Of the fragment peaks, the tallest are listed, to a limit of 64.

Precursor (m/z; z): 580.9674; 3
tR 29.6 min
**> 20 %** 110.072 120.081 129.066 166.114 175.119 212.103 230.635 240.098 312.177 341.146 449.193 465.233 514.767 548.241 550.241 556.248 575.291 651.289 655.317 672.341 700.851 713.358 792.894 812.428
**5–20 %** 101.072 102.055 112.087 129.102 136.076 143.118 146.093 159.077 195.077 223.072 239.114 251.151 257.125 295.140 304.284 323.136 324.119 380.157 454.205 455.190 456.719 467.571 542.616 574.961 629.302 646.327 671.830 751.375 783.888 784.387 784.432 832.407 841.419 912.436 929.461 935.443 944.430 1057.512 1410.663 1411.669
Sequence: RLEQGEVPWGEERR
Certainty: 99%
Cleavages seen: 9 of 13
Measured neutral mass: 1739.880 Da
Residues whose order the peaks leave open: L2-E3, Q4-E6, G10-E11
Fragment ions:
m/z 166.114: y2++
m/z 713.358: b6+
m/z 514.767: y8++
m/z 465.233: y7++
m/z 812.428: b7+
m/z 175.119: y1+
m/z 575.291: prec-NH3+++
m/z 792.894: y13++
m/z 230.635: y3++
m/z 102.055: E immonium
m/z 456.719: y7-NH3++
m/z 1411.669: b12+ iso1
m/z 1410.663: b12+
m/z 929.461: y7+
m/z 784.387: y13-NH3++
m/z 112.087: R-NH3 immonium
m/z 912.436: y7-NH3+
m/z 783.888: b13++
m/z 574.961: prec-H2O+++
m/z 629.302: y5-NH3+
m/z 101.072: Q immonium
m/z 784.432: a7+
m/z 671.830: y11++
m/z 646.327: y5+
m/z 832.407: y6+

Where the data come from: The biological source of the sample is Homo sapiens. Experimental condition: strain: U2OS; material: cells; method: Q Exactive HF; fraction: F2. The peptides result from digestion with trypsin. Fragmentation | HCD.